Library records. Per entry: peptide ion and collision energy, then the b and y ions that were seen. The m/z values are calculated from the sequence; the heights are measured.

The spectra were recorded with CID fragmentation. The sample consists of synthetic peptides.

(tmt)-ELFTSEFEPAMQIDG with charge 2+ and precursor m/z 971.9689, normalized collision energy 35
359.213 2 b1
432.209 4 y4
472.297 2 b2
563.249 2 y5
619.365 4 b3
720.413 4 b4
731.339 67 y7
807.445 3 b5
860.382 14 y8
936.488 11 b6
1007.450 5 y9
1083.556 20 b7
1136.493 2 y10
1212.599 100 b8
1223.525 2 y11
1324.573 2 y12
1380.688 6 b10
1471.641 1 y13
1511.729 11 b11
1584.725 1 y14
1639.787 2 b12

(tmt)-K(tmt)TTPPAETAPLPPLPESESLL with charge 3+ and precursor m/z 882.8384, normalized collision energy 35
592.358 1 b7^2+
642.882 4 b8^2+
678.400 20 b9^2+
726.927 2 b10^2+
774.388 8 y7
783.469 100 b11^2+
789.523 1 b3
937.064 39 b14^2+
1050.111 3 b16^2+
1081.578 40 y10
1158.149 2 b18^2+
1201.665 2 b19^2+
1291.714 6 y12

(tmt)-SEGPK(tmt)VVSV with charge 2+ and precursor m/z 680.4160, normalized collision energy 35
317.202 9 b1
446.245 40 b2
479.292 29 b5^2+
503.266 9 b3
528.826 74 b6^2+
578.361 100 b7^2+
600.319 5 b4
621.877 64 b8^2+
760.513 1 y5
857.566 11 y6
914.587 43 y7
957.577 2 b5
1043.630 10 y8
1056.645 2 b6

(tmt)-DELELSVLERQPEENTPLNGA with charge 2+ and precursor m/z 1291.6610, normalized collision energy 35
471.256 6 y5
474.240 5 b2
572.304 1 y6
587.324 3 b3
686.347 1 y7
716.366 13 b4
771.422 2 b11^2+
815.389 1 y8
819.949 1 b12^2+
829.450 13 b5
833.923 2 y15^2+
877.439 1 y16^2+
884.470 9 b13^2+
916.482 7 b6
944.432 2 y9
948.991 9 b14^2+
998.503 3 y18^2+
1006.013 12 b15^2+
1015.551 8 b7
1041.485 6 y10
1055.045 4 y19^2+
1056.536 15 b16^2+
1105.063 4 b17^2+
1119.566 3 y20^2+
1128.635 9 b8
1161.605 26 b18^2+
1169.543 1 y11
1218.626 100 b19^2+
1247.137 17 b20^2+
1257.678 12 b9
1325.644 10 y12
1413.779 10 b10
1454.687 4 y13
1541.837 13 b11
1567.771 4 y14
1638.890 2 b12
1666.839 3 y15
1753.871 7 y16
1767.933 5 b13
1866.956 4 y17
1896.975 5 b14

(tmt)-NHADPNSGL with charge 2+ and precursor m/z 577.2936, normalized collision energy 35
276.155 1 y3
334.172 5 b4^2+
344.213 2 b1
382.698 2 b5^2+
390.198 1 y4
439.720 41 b6^2+
481.272 9 b2
483.236 39 b7^2+
487.251 57 y5
511.746 36 b8^2+
552.309 21 b3
602.278 10 y6
667.336 100 b4
673.315 2 y7
764.389 2 b5
810.374 1 y8
878.432 4 b6

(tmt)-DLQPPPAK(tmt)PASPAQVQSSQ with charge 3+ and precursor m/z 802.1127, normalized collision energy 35
321.140 1 y3
345.197 10 b1
449.199 3 y4
458.281 2 b2
548.267 2 y5
586.340 33 b3
653.400 100 b8^2+
676.326 4 y6
683.393 3 b4
701.927 5 b9^2+
728.901 10 y12^2+
737.445 22 b10^2+
747.363 22 y7
764.420 9 y13^2+
780.445 50 b5
812.946 2 y14^2+
829.488 1 b12^2+
844.416 10 y8
861.473 3 y15^2+
865.006 8 b13^2+
877.498 2 b6
909.999 88 y16^2+
929.035 15 b14^2+
931.448 6 y9
948.535 4 b7
974.029 4 y17^2+
978.570 36 b15^2+
1002.485 3 y10
1030.571 4 y18^2+
1042.599 27 b16^2+
1086.115 14 b17^2+
1099.538 23 y11
1129.631 22 b18^2+

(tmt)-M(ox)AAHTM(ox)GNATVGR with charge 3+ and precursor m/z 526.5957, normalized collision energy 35
328.673 14 b4^2+
379.197 43 b5^2+
432.257 29 y4
452.715 29 b6^2+
461.724 29 y9^2+
503.294 29 y5
617.337 14 y6
656.339 57 b4
674.358 100 y7
757.386 29 b5
821.393 29 y8
922.441 14 y9

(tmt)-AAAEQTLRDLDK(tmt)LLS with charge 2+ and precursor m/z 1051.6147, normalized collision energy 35
372.244 2 b2
443.282 5 b3
572.324 5 b4
593.325 1 b9^2+
689.476 53 y4
700.383 3 b5
707.380 13 b11^2+
765.956 7 y11^2+
801.430 3 b6
804.503 3 y5
865.996 2 y13^2+
886.009 29 b12^2+
901.515 3 y14^2+
914.514 2 b7
917.587 18 y6
942.551 80 b13^2+
999.093 100 b14^2+
1032.614 4 y7
1070.616 4 b8
1185.642 24 b9
1188.715 2 y8
1298.727 3 b10
1301.799 2 y9
1402.847 2 y10
1413.754 77 b11
1530.905 2 y11
1659.948 1 y12
1730.985 1 y13
1802.022 2 y14

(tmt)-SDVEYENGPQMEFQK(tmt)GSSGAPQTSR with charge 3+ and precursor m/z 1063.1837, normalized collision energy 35
317.202 2 b1
358.688 7 y7^2+
363.199 2 y3
432.229 81 b2
445.720 2 y9^2+
474.231 12 y10^2+
491.257 7 y4
531.298 38 b3
588.310 67 y5
652.860 19 y11^2+
659.347 19 y6
660.340 74 b4
716.369 36 y7
790.423 79 y13^2+
803.401 31 y8
823.404 48 b5
854.944 26 y14^2+
890.433 26 y9
920.465 43 y15^2+
947.454 88 y10
952.446 81 b6
984.494 21 y16^2+
1033.020 74 y17^2+
1066.489 12 b7
1118.552 90 y19^2+
1121.049 45 b15^2+
1123.510 21 b8
1149.559 19 b16^2+
1183.074 29 y20^2+
1193.075 10 b17^2+
1220.563 5 b9
1236.591 12 b18^2+
1265.102 62 b19^2+
1300.621 76 b20^2+
1304.712 26 y11
1329.127 21 y22^2+
1348.622 19 b10
1349.147 14 b21^2+
1378.661 100 y23^2+
1413.176 7 b22^2+
1432.771 17 y12
1436.174 10 y24^2+
1463.700 5 b23^2+
1479.662 19 b11
1507.216 26 b24^2+
1579.839 21 y13
1608.705 12 b12
1708.882 10 y14
1755.773 5 b13
1839.922 5 y15
1883.832 2 b14
1967.981 19 y16